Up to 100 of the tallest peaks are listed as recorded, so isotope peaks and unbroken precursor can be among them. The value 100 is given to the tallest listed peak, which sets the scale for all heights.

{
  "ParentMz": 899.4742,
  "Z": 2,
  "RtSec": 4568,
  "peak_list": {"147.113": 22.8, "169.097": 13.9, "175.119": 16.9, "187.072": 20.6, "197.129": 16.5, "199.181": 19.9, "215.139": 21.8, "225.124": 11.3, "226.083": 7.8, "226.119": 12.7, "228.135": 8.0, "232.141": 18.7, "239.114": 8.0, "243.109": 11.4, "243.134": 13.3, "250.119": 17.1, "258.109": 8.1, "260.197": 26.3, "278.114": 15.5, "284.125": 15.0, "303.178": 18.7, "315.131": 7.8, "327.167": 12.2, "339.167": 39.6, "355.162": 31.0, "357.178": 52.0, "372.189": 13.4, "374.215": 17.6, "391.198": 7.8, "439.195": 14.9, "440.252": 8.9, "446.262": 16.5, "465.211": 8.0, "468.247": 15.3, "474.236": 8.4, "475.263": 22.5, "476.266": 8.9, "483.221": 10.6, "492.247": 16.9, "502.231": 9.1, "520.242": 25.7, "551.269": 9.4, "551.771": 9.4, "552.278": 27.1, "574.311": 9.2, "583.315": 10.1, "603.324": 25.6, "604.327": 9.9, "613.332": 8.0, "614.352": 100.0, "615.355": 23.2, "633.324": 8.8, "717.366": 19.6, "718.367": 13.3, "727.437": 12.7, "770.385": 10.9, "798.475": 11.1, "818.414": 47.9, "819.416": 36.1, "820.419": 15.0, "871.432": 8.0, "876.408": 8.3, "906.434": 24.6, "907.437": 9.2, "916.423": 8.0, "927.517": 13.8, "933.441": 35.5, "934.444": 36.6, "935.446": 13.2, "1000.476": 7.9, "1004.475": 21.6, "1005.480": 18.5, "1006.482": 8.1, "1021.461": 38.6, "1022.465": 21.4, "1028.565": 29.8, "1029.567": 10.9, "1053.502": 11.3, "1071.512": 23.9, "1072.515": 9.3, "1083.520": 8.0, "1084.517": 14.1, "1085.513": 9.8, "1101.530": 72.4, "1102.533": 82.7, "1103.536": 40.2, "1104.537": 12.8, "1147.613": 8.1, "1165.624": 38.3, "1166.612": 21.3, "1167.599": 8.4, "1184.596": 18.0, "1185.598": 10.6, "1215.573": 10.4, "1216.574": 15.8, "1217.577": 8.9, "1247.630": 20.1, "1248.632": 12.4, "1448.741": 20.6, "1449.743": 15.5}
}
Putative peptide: EINYIHTEALPAGELK
Match probability: 0.99
Next best: -
Mods: none
Theoretical neutral mass: 1796.9309 Da
Mass error: +1.7 ppm
Share of listed intensity explained: 38%
Bond coverage: 12 of 15
Species: Fusobacterium nucleatum
Order not shown by the fragments: E1-I2, P11-A12, G13-E14
What each peak is: {"147.113": "y1", "215.139": "a2", "225.124": "b2-H2O", "226.119": "internal-PAG", "243.134": "b2", "258.109": "internal-AGE", "260.197": "y2", "339.167": "b3-H2O", "355.162": "internal-PAGE", "357.178": "b3", "391.198": "internal-INY", "439.195": "internal-HTEA", "446.262": "y4", "468.247": "internal-PAGEL", "492.247": "a4", "502.231": "b4-H2O", "520.242": "b4", "574.311": "y11-H2O++", "583.315": "y11++", "614.352": "y6", "615.355": "y6 isotope", "633.324": "b5", "727.437": "y7", "770.385": "b6", "798.475": "y8", "871.432": "b7", "927.517": "y9", "1000.476": "b8", "1028.565": "y10", "1029.567": "y10 isotope", "1053.502": "b9-H2O", "1071.512": "b9", "1072.515": "b9 isotope", "1147.613": "y11-H2O", "1165.624": "y11", "1184.596": "b10", "1185.598": "b10 isotope"}

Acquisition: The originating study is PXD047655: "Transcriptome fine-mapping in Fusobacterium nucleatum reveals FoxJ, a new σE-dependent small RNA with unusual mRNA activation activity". This sample is of Fusobacterium nucleatum subsp. nucleatum ATCC 23726 origin. The sample: strain: ATCC 23726; material: cells; genome: NZ_CP028109.1. The proteins had been digested by trypsin. The fragmentation method was HCD, and the measurements were made on Orbitrap Fusion.